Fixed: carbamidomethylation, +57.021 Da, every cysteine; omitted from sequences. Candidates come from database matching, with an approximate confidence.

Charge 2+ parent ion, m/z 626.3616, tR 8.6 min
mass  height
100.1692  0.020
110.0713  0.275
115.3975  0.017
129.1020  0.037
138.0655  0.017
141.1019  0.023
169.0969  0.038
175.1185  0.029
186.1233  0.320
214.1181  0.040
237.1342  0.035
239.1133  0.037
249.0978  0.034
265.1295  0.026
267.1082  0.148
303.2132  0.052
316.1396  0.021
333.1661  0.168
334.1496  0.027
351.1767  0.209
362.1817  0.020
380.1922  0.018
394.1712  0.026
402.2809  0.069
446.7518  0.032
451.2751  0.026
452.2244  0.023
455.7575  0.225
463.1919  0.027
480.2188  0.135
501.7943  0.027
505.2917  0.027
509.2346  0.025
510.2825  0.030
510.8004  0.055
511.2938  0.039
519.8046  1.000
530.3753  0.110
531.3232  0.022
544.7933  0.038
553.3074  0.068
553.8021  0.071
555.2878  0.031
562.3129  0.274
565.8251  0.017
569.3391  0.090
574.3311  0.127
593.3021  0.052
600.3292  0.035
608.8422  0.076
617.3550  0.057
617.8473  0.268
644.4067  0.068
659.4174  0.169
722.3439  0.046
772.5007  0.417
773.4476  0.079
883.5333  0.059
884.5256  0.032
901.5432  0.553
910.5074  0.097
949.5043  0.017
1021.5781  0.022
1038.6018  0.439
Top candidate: NVHELEKVRK
Match confidence: 99%
Mods: none; Elemental formula: C54H94N18O16; Matched intensity: 78%; Protein: Myosin-6 (MYH6, P13533); Position in protein: 1524-1533; Species: Homo sapiens; Measured neutral mass: 1250.709 Da; Stretches of unproven order: none
Fragment annotation:
110.07 → immonium H
129.10 → y1-H2O
186.12 → a2
214.12 → b2
237.13 → internal VH
239.11 → internal HE-CO
249.10 → internal HE-H2O
267.11 → internal HE
303.21 → y2
333.17 → b3-H2O
334.15 → b3-NH3
351.18 → b3
362.18 → internal HEL-H2O
380.19 → internal HEL
402.28 → y3
451.28 → y7++
452.22 → a4
463.19 → b4-NH3
480.22 → b4
509.23 → internal HELE
510.80 → y8-H2O++
511.29 → y8-NH3++
519.80 → y8++
530.38 → y4
544.79 → b9-NH3++
553.31 → b9++
569.34 → y9++
593.30 → b5
617.36 → precursor-H2O++
617.85 → precursor-NH3++
659.42 → y5
722.34 → b6
772.50 → y6
883.53 → y7-H2O
901.54 → y7
949.50 → b8
1021.58 → y8-NH3
1038.60 → y8

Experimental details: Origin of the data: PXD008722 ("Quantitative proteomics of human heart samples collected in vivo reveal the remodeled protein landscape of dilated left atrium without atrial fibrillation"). Sample from Homo sapiens. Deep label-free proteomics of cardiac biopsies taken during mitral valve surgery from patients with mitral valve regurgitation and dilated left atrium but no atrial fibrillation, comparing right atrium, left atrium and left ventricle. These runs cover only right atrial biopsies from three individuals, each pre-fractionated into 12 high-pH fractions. Recorded for this sample: material: right atrium biopsy; clinical group: mitral valve regurgitation; fraction: 12. Cleavage enzyme: trypsin. Instrument: Q Exactive, HCD.